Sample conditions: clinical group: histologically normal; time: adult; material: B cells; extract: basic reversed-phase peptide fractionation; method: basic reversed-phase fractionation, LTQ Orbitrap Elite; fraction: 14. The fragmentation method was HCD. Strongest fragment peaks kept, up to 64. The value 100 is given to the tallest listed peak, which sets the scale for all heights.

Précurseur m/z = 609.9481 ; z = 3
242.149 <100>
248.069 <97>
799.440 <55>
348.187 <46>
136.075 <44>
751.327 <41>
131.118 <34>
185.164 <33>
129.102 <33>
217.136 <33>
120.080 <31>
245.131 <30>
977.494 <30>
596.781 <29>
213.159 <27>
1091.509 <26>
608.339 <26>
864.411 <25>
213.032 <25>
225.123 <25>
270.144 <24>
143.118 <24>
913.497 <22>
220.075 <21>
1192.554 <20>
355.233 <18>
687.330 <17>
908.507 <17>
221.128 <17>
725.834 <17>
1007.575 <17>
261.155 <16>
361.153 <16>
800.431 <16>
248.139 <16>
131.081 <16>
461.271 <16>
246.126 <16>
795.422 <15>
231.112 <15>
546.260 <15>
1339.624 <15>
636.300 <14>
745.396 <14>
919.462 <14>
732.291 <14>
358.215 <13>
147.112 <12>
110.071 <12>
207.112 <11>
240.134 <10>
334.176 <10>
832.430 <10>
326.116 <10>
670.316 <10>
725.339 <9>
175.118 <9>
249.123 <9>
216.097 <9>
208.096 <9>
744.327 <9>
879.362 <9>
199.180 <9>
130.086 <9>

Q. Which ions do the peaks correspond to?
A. 110.07 = immonium H, 120.08 = immonium F, 129.10 = y1-H2O, 130.09 = y1-NH3, 131.08 = y3++, 147.11 = y1, 220.08 = a2, 248.07 = b2, 261.16 = y3, 348.19 = y4, 361.15 = b3, 461.27 = y5, 546.26 = y11++, 596.78 = y12++, 608.34 = y6, 670.32 = y13++, 725.34 = y14-H2O++, 725.83 = y14-NH3++, 745.40 = y7, 832.43 = y8, 919.46 = y9, 1091.51 = y11, 1192.55 = y12, 1339.62 = y13

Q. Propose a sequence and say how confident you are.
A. SC[+57.0215]LQFTGDSSHFISGGK 99%

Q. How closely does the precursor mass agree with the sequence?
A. m/z calculated: 609.9492. Resulting error: -1.8 ppm.

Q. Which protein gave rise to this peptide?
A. WD repeat-containing protein 18 (WDR18, Q9BV38), residues 125 to 141.

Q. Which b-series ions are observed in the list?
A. b2 and b3.

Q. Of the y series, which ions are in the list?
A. y1, y3, y4, y5, y6, y7, y8, y9, y11, y12 and y13.